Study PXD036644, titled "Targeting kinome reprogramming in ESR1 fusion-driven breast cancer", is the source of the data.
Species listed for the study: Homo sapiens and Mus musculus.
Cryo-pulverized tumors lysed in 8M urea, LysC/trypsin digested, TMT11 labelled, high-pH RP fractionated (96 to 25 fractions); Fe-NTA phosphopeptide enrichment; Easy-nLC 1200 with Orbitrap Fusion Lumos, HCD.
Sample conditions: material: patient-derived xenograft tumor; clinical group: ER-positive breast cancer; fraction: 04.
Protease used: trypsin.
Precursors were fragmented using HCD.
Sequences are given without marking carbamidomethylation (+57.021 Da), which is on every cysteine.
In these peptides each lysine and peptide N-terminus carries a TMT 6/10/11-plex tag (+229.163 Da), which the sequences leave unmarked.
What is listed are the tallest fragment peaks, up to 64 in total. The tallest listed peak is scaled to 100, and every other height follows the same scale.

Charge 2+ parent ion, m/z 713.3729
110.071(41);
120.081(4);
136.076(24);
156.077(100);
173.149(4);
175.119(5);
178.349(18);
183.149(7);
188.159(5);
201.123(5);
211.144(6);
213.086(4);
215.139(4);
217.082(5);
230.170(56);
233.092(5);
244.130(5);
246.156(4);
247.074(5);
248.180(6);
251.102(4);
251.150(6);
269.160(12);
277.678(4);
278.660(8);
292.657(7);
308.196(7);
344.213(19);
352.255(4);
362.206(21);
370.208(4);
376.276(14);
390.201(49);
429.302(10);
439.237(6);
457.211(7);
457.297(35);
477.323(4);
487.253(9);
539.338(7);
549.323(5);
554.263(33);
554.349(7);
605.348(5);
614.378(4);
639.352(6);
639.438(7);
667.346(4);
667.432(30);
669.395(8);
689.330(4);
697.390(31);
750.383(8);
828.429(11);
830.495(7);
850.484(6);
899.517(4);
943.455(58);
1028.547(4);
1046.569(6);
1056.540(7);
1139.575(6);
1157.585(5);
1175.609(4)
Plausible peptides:
1. CPPLMDITLH, 0.99
Molecular formula: C60[13C]4H105N14[15N]O17S2
Monoisotopic mass: 1424.7359 Da
Precursor error: -3.2 ppm
Bond coverage: 8 of 9
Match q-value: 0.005
Organism: Homo sapiens
Observed mass: 1424.731 Da
Peptide ends: one end was not made by the enzyme
Peak labels: 110.071 -> imm. H, 156.077 -> y(1), 183.149 -> int. PL-CO, 211.144 -> int. PL, 215.139 -> int. IT, 230.170 -> tag ion, 247.074 -> int. MD, 251.150 -> y(2)-H2O, 269.160 -> y(2), 308.196 -> int. PPL, 362.206 -> a(1), 370.208 -> y(3), 390.201 -> b(1), 439.237 -> int. PPLM, 457.211 -> int. PLMD, 487.253 -> b(2), 554.263 -> int. PPLMD, 667.346 -> int. PPLMDI, 669.395 -> a(4), 697.390 -> b(4), 828.429 -> b(5), 943.455 -> b(6), 1028.547 -> a(7), 1056.540 -> b(7), 1139.575 -> b(8)-H2O, 1157.585 -> b(8)